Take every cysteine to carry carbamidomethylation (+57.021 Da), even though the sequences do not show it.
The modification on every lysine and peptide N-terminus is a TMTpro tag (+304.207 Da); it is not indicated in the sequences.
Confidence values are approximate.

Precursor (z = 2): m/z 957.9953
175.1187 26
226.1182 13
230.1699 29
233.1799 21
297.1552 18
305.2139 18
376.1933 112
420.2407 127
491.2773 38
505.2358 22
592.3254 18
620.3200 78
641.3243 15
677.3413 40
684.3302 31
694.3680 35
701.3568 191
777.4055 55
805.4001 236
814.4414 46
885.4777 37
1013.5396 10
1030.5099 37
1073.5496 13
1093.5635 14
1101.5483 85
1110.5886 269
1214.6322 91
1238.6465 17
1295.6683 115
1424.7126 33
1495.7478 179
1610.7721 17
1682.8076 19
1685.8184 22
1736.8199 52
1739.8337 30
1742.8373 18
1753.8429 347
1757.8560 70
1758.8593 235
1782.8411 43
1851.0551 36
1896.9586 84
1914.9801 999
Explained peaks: no ion series assigned
Match: none found
Precursor neutral mass: 1913.976 Da

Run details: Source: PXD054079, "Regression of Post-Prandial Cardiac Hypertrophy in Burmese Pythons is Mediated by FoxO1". The sample comes from Python bivittatus. The sample: material: heart ventricle tissue; mixed: pooled feeding timepoints (TMT multiplex). Proteins were proteolysed with trypsin. Acquisition was done on Q Exactive HF-X. Multiply charged fragments may be listed at their singly charged m/z, since the data were charge-deconvoluted.